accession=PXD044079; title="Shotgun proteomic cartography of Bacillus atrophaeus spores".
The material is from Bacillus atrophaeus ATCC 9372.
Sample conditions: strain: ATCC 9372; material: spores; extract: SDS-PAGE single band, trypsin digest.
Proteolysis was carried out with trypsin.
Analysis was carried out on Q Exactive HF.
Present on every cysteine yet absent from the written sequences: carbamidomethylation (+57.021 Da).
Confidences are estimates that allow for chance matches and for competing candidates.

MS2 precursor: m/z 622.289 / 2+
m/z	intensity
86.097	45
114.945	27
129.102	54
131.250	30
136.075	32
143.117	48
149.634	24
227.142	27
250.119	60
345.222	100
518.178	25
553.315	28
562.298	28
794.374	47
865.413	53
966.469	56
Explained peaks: 250.119 -> a2; 966.469 -> y8; 865.413 -> y7; 794.374 -> y6; 136.075 -> imm. Y
Peptide call: NYTAAQEQYR
ID confidence: 90%
PTMs: none
Matched intensity: 36%
Bonds covered: 3 of 9
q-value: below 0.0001
Protein match: Response regulator aspartate phosphatase (BATR1942_03855, A0ABM5LVQ4)
Organism: Bacillus atrophaeus
Measured neutral mass: 1242.563 Da
Residues whose order the peaks leave open: N1-Y2, A5-R10